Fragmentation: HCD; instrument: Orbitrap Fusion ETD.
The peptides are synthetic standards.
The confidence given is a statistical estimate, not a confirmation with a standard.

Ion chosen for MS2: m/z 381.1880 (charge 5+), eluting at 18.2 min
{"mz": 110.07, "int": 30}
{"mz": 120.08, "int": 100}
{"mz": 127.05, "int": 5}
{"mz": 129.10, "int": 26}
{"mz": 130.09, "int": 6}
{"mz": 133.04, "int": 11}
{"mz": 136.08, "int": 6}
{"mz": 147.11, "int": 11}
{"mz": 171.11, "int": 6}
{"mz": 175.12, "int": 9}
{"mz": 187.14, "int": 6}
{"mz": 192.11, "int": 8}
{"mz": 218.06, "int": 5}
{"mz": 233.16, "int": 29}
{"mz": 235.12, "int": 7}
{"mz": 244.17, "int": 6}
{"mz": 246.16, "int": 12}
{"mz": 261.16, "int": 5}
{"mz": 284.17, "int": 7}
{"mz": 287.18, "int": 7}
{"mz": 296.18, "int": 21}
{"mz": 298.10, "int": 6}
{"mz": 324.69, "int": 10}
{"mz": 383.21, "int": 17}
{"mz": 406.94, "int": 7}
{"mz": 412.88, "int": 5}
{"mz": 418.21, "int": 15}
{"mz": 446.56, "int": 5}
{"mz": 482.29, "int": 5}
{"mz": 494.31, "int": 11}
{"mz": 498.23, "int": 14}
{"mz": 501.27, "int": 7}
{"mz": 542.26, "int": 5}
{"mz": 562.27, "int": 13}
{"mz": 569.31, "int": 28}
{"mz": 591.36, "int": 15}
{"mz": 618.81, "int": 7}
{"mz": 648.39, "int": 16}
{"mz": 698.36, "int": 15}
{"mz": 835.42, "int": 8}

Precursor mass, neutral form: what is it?
It comes to 1900.904 Da, via (m/z − 1.00728) × 5.

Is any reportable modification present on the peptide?
The answer is yes: carbamidomethylation on C3 and carbamidomethylation on C9.

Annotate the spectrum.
{"175.12": "y1 +R", "246.16": "y2 +A", "383.21": "y3 +H", "192.11": "y3^2+", "482.29": "y4 +V", "569.31": "y5 +S", "698.36": "y6 +E", "835.42": "y7 +H", "418.21": "y7^2+", "498.23": "y8^2+ +C[Carbamidomethyl]", "562.27": "y9^2+ +K", "618.81": "y10^2+ +L", "412.88": "y10^3+", "446.56": "y11^3+ +T", "261.16": "b2 +FI", "233.16": "a2", "218.06": "int C[Carbamidomethyl]G", "298.10": "int C[Carbamidomethyl]H", "110.07": "immonium H", "120.08": "immonium F", "133.04": "immonium C(cam)"}

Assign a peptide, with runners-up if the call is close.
{"FIC[Carbamidomethyl]GSTLKC[Carbamidomethyl]HESVHAR": "99%"}